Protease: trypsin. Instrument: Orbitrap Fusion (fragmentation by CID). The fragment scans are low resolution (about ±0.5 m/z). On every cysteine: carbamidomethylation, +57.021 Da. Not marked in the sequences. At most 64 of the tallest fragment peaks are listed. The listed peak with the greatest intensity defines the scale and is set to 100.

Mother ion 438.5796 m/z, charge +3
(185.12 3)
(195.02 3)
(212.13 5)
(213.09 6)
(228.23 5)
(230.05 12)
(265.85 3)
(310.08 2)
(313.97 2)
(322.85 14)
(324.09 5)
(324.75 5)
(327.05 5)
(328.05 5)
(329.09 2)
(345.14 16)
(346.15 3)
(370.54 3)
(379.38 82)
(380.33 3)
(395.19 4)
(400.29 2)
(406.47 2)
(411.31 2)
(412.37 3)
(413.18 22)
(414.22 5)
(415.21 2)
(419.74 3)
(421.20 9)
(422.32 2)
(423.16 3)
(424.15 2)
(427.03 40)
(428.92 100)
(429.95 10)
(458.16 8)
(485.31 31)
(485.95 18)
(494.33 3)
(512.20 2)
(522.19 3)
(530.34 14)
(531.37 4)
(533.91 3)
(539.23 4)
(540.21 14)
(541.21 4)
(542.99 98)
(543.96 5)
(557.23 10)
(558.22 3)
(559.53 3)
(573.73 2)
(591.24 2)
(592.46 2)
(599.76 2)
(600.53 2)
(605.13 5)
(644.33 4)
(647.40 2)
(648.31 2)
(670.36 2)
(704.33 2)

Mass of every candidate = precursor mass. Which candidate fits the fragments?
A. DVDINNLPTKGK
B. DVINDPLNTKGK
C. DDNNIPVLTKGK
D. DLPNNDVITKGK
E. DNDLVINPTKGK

DNDLVINPTKGK (E).

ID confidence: 0.99
Labelled peaks: 230.05 [b(2)]; 322.85 [y(6)^2]; 345.14 [b(3)]; 379.38 [y(7)^2]; 428.92 [y(8)^2]; 458.16 [b(4)]; 485.31 [y(9)^2]; 530.34 [y(5)]; 531.37 [y(5) M+1]; 539.23 [b(5)-H2O]; 540.21 [b(5)-NH3]; 541.21 [b(5)-NH3 M+1]; 542.99 [y(10)^2]; 557.23 [b(5)]; 558.22 [b(5) M+1]; 644.33 [y(6)]; 670.36 [b(6)]